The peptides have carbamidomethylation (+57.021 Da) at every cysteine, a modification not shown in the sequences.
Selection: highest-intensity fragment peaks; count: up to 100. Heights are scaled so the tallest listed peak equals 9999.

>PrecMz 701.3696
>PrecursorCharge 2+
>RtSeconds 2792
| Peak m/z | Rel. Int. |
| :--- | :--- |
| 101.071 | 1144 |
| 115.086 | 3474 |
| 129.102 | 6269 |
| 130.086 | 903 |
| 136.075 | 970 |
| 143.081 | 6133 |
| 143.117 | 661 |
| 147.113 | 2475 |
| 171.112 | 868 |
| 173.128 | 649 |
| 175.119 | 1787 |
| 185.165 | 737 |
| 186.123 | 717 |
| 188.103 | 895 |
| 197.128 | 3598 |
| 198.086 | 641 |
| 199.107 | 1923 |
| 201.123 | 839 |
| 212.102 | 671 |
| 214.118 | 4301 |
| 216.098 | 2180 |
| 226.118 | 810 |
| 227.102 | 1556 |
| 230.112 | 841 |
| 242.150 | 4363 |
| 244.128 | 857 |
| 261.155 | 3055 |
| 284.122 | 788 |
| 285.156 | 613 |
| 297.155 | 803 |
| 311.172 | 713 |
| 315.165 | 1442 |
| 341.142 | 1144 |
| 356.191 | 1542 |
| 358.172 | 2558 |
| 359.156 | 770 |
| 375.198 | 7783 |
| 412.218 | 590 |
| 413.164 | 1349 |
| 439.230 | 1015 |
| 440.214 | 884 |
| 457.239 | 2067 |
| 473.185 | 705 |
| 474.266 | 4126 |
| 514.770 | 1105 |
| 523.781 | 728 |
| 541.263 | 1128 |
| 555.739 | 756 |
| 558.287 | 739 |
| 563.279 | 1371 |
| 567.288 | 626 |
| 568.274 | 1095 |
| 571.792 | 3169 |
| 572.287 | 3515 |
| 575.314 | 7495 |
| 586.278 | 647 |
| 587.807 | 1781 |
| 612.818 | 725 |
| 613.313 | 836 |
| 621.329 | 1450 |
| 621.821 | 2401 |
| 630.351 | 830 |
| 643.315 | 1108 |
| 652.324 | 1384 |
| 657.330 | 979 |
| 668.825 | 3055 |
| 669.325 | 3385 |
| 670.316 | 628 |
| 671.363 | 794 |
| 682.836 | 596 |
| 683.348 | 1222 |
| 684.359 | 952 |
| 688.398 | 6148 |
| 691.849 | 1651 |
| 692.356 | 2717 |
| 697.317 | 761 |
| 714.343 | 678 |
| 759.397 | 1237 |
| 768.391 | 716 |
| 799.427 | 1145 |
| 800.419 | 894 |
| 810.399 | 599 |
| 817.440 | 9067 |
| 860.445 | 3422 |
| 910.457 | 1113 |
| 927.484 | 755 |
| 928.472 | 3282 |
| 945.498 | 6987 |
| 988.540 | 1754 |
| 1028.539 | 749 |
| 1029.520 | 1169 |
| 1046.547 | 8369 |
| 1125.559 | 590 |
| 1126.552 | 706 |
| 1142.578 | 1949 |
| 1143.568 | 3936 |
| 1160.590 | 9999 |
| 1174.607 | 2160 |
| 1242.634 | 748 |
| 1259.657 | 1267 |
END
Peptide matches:
#1 AAVNTQELTVNNK (prob. 0.99)
Modified residues: none
Molecular formula: C58H100N18O22
Monoisotopic mass: 1400.7260 Da
Precursor error: -0.9 ppm
Explained intensity: 73%
Cleavages seen: 11 of 12
Measured neutral mass: 1400.725 Da
Fragment annotation: 101.071 Imm-Q, 115.086 a2, 129.102 y1-H2O, 130.086 y1-NH3, 143.081 b2, 143.117 internal AV-CO, 147.113 y1, 171.112 internal AV, 173.128 internal TV-CO, 186.123 internal VN-CO, 188.103 internal NT-CO, 198.086 internal NT-H2O, 201.123 internal TV, 212.102 internal TQ-H2O, 214.118 internal VN, 216.098 internal NT, 230.112 internal TQ, 242.150 b3, 244.128 y2-NH3, 261.155 y2, 285.156 internal AVN, 297.155 internal VNT-H2O, 315.165 internal VNT, 356.191 b4, 358.172 y3-NH3, 359.156 internal TQE, 375.198 y3, 439.230 b5-H2O, 440.214 b5-NH3, 457.239 b5, 474.266 y4, 514.770 y9-H2O++, 523.781 y9++, 558.287 y5-NH3, 567.288 b6-H2O, 568.274 b6-NH3, 571.792 y10-H2O++, 572.287 y10-NH3++, 575.314 y5, 621.329 y11-H2O++, 621.821 y11-NH3++, 688.398 y6, 697.317 b7-NH3, 714.343 b7, 799.427 y7-H2O, 800.419 y7-NH3, 810.399 b8-NH3, 817.440 y7, 910.457 b9-H2O, 927.484 y8-H2O, 928.472 b9, 945.498 y8, 1028.539 y9-H2O, 1029.520 y9-NH3, 1046.547 y9, 1142.578 y10-H2O, 1143.568 y10-NH3, 1160.590 y10, 1242.634 y11-NH3, 1259.657 y11

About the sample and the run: Peptides were generated by digestion with trypsin. How were the spectra acquired? On Orbitrap Exploris 480, using HCD.